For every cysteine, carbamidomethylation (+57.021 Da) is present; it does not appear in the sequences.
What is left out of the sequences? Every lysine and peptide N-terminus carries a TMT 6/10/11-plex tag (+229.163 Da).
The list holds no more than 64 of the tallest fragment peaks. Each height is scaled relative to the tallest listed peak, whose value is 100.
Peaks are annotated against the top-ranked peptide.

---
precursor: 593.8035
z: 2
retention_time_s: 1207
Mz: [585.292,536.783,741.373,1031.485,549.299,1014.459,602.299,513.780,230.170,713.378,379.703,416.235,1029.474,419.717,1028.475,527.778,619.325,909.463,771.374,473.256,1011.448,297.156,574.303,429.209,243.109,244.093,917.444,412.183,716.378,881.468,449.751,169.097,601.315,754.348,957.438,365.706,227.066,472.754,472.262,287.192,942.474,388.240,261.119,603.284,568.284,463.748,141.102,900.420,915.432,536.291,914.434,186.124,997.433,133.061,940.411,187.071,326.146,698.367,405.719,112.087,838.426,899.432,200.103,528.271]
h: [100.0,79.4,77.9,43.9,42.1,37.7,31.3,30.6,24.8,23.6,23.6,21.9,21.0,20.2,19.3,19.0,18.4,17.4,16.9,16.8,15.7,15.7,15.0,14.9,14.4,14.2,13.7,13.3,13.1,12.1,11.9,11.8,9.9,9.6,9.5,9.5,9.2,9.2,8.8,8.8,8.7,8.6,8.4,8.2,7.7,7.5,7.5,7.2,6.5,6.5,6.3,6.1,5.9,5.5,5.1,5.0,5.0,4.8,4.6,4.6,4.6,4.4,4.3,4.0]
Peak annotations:
imm. R-17 112.087
y1 133.061
internal PA-28 141.102
internal PA 169.097
internal EG 187.071
internal AQ 200.103
tag ion 230.170
y2-18 243.109
y2-17 244.093
y2 261.119
b1 287.192
internal PAQ 297.156
b5(2+) 379.703
a2 388.240
y4-17 412.183
b2 416.235
b6-17(2+) 419.717
y4 429.209
b7(2+) 463.748
b3 473.256
b8(2+) 527.778
y5-17 568.284
a4 574.303
p-17(2+) 585.292
b4 602.299
b5-17 741.373
y7-17 754.348
y7 771.374
b6-17 838.426
y8 900.420
b7-17 909.463
Candidate: GEGERPAQN
Reliability: 99%
Alternative assignments: none
Modifications: only the fixed ones
Share of listed intensity explained: 52%
Source protein: Heterogeneous nuclear ribonucleoprotein M (HNRNPM, P52272)
Taxon: Homo sapiens
Measured neutral mass: 1185.592 Da
Stretches of unproven order: P6-A7

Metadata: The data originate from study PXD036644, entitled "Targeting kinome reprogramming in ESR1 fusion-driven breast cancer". Organisms in this study: Homo sapiens and Mus musculus. Protein digestion was performed with trypsin. The measurements used LTQ Orbitrap as the mass spectrometer and HCD for fragmentation.